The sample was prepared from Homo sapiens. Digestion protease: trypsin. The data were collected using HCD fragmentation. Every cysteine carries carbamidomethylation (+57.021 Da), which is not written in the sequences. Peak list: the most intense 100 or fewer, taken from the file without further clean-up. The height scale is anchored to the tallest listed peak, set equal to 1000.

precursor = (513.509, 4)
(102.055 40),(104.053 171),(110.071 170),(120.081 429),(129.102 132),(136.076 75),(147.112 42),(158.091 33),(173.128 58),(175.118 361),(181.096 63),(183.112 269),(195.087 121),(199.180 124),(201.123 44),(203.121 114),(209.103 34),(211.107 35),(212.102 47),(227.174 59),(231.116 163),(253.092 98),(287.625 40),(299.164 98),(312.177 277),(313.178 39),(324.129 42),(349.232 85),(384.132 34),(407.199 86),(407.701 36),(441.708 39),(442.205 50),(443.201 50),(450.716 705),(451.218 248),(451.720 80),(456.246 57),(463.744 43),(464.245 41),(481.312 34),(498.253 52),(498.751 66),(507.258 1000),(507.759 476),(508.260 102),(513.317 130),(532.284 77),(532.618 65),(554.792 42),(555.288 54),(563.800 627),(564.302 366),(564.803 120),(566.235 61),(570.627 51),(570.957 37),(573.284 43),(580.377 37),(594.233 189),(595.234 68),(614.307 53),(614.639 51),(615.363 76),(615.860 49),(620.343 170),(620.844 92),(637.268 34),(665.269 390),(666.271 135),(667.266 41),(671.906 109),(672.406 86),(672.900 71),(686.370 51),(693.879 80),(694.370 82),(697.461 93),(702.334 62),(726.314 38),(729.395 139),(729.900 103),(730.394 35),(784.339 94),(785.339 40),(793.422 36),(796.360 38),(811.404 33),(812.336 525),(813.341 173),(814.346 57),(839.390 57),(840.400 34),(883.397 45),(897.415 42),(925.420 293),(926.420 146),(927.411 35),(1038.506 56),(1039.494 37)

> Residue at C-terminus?
Arginine (R)

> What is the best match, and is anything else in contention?
(-17.03)-QVMDHAFLLLSSEREHR
Estimated confidence: confident

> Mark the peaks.
507.258: y8^2+
450.716: y7^2+
563.800: y9^2+
812.336: b7
507.759: y8^2+ 13C
120.081: F immonium
665.269: b6
564.302: y9^2+ 13C
175.118: y1
925.420: b8
312.177: y2
183.112: a2
451.218: y7^2+ 13C
594.233: b5
813.341: b7 13C
104.053: M immonium
620.343: y10^2+
110.071: H immonium
231.116: internal-VM
926.420: b8 13C
729.395: y12^2+
666.271: b6 13C
199.180: internal-LL-28
564.803: y9^2+ 13C2
203.121: internal-VM-28
729.900: y12^2+ 13C
508.260: y8^2+ 13C2
299.164: y4^2+
253.092: internal-DH
784.339: a7
620.844: y10^2+ 13C
407.199: y6^2+
693.879: y11^2+
451.720: y7^2+ 13C2
532.284: y13^3+
595.234: b5 13C
532.618: y13^3+ 13C
566.235: a5
227.174: internal-LL
173.128: internal-LS-28
814.346: b7 13C2
1038.506: b9
555.288: y9-17^2+
614.307: y15^3+
498.253: y8-18^2+
570.627: y14^3+
614.639: y15^3+ 13C
442.205: y7-17^2+
883.397: y7-17
201.123: internal-LS
324.129: internal-DHA
554.792: y9-18^2+
102.055: E immonium
785.339: a7 13C
313.178: y2 13C
441.708: y7-18^2+
796.360: y6-17
570.957: y14^3+ 13C
407.701: y6^2+ 13C
211.107: b2
209.103: internal-HA
384.132: internal-MDH
158.091: y1-17